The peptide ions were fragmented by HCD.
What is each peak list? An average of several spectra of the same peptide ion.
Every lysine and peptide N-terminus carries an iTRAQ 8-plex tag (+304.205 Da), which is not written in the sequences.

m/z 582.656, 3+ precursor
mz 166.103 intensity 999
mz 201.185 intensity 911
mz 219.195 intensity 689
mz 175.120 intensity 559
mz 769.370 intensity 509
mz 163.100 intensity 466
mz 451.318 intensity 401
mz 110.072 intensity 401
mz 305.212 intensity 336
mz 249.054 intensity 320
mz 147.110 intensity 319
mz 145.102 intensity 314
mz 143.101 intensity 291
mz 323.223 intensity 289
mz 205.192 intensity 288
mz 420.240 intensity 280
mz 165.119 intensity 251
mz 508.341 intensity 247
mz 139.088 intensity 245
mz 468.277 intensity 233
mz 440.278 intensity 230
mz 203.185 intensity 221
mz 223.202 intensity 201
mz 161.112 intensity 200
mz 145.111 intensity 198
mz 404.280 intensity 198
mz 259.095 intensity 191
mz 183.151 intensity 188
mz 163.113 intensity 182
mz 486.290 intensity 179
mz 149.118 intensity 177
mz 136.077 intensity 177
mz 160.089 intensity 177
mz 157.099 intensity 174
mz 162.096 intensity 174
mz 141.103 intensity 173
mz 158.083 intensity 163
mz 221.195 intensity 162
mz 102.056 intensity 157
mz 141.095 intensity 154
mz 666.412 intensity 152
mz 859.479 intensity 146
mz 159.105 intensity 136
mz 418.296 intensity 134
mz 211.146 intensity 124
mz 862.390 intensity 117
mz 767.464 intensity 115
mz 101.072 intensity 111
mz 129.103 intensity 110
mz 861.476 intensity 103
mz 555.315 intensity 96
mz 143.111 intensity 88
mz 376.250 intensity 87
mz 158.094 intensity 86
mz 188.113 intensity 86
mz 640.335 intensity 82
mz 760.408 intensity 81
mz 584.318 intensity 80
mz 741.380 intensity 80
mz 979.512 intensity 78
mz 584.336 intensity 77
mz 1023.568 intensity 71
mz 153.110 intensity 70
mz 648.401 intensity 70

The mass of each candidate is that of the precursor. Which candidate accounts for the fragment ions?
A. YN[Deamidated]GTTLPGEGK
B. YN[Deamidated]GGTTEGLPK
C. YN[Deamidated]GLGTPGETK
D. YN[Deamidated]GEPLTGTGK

Option D.

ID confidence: firm, 99%
Peak identities:
102.056  immonium E
136.077  immonium Y
305.212  cleaved tag
440.278  a1
451.318  y1
468.277  b1
508.341  y2
555.315  a2
640.335  b3
648.401  y4-H2O
666.412  y4
741.380  a4
767.464  y5
769.370  b4
979.512  b6